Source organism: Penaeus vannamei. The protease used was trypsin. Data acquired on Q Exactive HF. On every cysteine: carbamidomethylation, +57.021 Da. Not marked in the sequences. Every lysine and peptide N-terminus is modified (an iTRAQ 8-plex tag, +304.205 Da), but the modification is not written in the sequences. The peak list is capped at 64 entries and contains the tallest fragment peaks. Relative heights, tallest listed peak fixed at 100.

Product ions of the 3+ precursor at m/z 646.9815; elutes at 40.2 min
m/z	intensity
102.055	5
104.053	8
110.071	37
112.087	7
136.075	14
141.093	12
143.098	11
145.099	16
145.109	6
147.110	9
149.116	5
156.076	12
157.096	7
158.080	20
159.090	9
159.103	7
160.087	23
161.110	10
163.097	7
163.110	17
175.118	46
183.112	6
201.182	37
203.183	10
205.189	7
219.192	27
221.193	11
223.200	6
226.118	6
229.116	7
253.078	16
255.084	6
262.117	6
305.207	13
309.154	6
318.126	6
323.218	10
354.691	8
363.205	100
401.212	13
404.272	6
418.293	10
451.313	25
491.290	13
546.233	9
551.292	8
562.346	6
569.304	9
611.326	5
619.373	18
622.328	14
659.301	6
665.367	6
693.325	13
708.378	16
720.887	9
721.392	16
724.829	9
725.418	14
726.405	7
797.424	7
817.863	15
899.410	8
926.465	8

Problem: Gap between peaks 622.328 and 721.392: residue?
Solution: Observed 99.064, residue mass 99.068, matched to valine (V).

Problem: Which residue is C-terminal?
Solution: That is arginine (R).

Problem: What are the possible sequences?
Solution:
1. WMVMSCDPARPER (prob. 99%)

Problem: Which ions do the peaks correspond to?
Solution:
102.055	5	imm(E)
104.053	8	imm(M)
110.071	37	none
112.087	7	imm(R-NH3)
136.075	14	none
141.093	12	none
143.098	11	none
145.099	16	none
145.109	6	none
147.110	9	none
149.116	5	none
156.076	12	none
157.096	7	none
158.080	20	none
159.090	9	imm(W)
159.103	7	none
160.087	23	none
161.110	10	none
163.097	7	none
163.110	17	none
175.118	46	y1
183.112	6	none
201.182	37	none
203.183	10	none
205.189	7	none
219.192	27	none
221.193	11	none
223.200	6	none
226.118	6	none
229.116	7	none
253.078	16	none
255.084	6	none
262.117	6	none
305.207	13	none
309.154	6	none
318.126	6	none
323.218	10	none
354.691	8	y6-NH3^2
363.205	100	y6^2
401.212	13	y3
404.272	6	none
418.293	10	none
451.313	25	none
491.290	13	b1
546.233	9	none
551.292	8	internal PARPE
562.346	6	none
569.304	9	none
611.326	5	y5-NH3
619.373	18	none
622.328	14	b2
659.301	6	y11^2
665.367	6	none
693.325	13	none
708.378	16	y6-NH3
720.887	9	none
721.392	16	b3
724.829	9	y12^2
725.418	14	none
726.405	7	none
797.424	7	none
817.863	15	none
899.410	8	none
926.465	8	none

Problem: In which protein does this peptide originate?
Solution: Thrombospondin-like N-terminal domain-containing protein (C7M84_002019, A0A3R7MDX3), residues 250 to 262.

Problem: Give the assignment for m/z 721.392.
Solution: At m/z 721.392: b3, corresponding to the first 3 residues (WMV), charge 1+.

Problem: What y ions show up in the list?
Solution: y1, y3, y6, y11 and y12.

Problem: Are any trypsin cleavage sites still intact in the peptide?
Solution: None were missed.